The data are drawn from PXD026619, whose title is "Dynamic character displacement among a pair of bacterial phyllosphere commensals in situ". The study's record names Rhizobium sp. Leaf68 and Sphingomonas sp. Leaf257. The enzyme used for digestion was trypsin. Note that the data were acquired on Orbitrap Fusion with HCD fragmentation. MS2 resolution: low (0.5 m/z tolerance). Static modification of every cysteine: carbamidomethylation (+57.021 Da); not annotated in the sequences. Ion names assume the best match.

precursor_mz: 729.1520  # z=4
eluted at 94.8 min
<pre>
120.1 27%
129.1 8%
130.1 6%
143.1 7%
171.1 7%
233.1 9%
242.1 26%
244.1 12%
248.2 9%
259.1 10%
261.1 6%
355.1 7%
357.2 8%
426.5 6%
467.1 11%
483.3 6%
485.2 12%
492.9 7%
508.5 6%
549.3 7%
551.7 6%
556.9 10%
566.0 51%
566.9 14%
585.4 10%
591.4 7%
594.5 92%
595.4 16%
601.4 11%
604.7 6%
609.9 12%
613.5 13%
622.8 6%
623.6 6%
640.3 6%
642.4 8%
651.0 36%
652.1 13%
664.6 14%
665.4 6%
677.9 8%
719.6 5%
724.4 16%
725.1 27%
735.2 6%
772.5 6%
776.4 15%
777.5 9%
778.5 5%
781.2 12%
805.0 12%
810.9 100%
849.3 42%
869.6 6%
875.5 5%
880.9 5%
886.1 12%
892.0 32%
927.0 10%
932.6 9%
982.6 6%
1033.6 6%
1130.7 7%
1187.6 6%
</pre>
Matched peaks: {"imm F": 120.1, "b_3": 242.1, "y_2": 248.2, "y_9^2 or b_5-H2O": 467.1, "b_5": 485.2, "y_11^2": 566.0, "y_5": 591.4, "y_12^2": 594.5, "y_13^2": 651.0, "y_6": 719.6, "y_14^2": 724.4, "y_7": 776.4, "y_7 iso1": 777.5, "y_15^2": 781.2, "y_23^3": 810.9, "y_8": 875.5, "y_18^2": 927.0, "y_9": 932.6, "y_10": 1033.6, "y_11": 1130.7, "y_12": 1187.6}
Putative peptide: AGLQDPNRPLGSFLFLGPTGVGKTELTK
Est. probability: 70%
Also possible: AGLQDPNRPIGSFIFLGPTGVGKTELTK - 25%
The sequence fits with Ile and with Leu.